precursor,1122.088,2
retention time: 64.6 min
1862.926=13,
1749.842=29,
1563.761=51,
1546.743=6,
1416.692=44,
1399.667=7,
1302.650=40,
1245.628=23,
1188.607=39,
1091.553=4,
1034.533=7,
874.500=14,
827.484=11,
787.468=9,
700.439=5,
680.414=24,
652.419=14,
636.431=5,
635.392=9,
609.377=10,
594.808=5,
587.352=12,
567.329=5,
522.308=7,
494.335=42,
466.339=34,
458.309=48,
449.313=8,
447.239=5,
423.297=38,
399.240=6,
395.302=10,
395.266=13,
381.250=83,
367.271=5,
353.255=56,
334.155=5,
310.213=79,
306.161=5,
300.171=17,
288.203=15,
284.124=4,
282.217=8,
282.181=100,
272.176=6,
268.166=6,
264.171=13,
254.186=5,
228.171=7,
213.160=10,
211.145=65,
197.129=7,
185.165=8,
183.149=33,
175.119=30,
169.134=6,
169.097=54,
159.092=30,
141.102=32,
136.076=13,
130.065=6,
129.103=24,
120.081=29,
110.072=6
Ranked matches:
  APLVLWFNGGPGC[Carbamidomethyl]SSLEGLLR (almost certain)
Mods: carbamidomethylation on C13 | Formula: C102H159N27O28S | Theoretical neutral mass: 2242.1569 Da | Share of listed intensity explained: 89% | Backbone bonds with an ion: 18 of 20 | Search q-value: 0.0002 | Order taken from the database: A1-P2, G18-L19
Labelled peaks:
175.119  y1
288.203  y2
458.309  y4
587.352  y5
700.439  y6
787.468  y7
874.500  y8
1034.533  y9
1091.553  y10
1188.607  y11
594.808  y11 2+
1245.628  y12
1302.650  y13
1416.692  y14
1563.761  y15
1749.842  y16
1862.926  y17
169.097  b2
282.181  b3
381.250  b4
494.335  b5
680.414  b6
827.484  b7
1399.667  y14-NH3
1546.743  y15-NH3
264.171  b3-H2O
141.102  a2
254.186  a3
353.255  a4
466.339  a5
652.419  a6
183.149  internal PL-CO
185.165  internal LV-CO
211.145  internal PL
213.160  internal LV
272.176  internal LW-CO
300.171  internal LW
306.161  internal WF-CO
310.213  internal PLV
334.155  internal WF
399.240  internal VLW
423.297  internal PLVL
447.239  internal LWF
609.377  internal PLVLW
120.081  imm F
159.092  imm W

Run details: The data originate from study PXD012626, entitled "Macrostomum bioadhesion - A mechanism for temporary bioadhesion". The sample was taken from Macrostomum lignano. The study identifies the proteins behind temporary adhesion in the flatworm Macrostomum lignano. Adhesive footprints from intact and tail-amputated worms, deglycosylated tail tissue, and lectin PNA pull-downs with blocked-lectin controls were analysed by LC-MS/MS after digestion with different proteases. Experimental condition: strain: DV1; material: tail tissue; extract: deglycosylated. Protein cleavage by trypsin. Run on Q Exactive, fragmented with HCD.